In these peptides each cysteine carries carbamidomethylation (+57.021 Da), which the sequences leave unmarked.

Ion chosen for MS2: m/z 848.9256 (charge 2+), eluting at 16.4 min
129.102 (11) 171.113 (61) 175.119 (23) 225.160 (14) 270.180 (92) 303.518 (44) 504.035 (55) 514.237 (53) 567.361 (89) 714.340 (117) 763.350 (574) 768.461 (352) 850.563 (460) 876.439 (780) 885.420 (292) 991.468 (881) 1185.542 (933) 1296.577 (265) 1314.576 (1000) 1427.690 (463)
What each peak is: 175.119 is y1+, 763.350 is y7+, 876.439 is y8+, 991.468 is y9+, 1185.542 is y11+, 1314.576 is y12+, 1427.690 is y13+, 714.340 is y13++, 171.113 is b2+, 270.180 is b3+, 1296.577 is y12-H2O+
Call: VAVIEGHDIGGTCVNR
Estimated probability: 99%
Competing matches: n/a
PTMs: only the fixed ones | Elemental formula: C70H117N23O24S | Monoisotopic mass: 1695.8363 Da | Precursor mass error: +0.2 ppm | Bonds covered: 8 of 15 | From protein: Dihydrolipoyl dehydrogenase (CHLRE_01g016514v5, A0A2K3E5S1) | Observed mass: 1695.837 Da | Order not shown by the fragments: V1-A2, G6-H7, G10-N15

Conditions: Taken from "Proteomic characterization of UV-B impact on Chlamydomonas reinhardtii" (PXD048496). Sample: Chlamydomonas reinhardtii. Experimental condition: material: cells, membrane-enriched pellet; treatment: UV-B; time: 16 h; medium: High Salt Medium. The enzyme used for digestion was trypsin. Mass spectrometer: Q Exactive HF.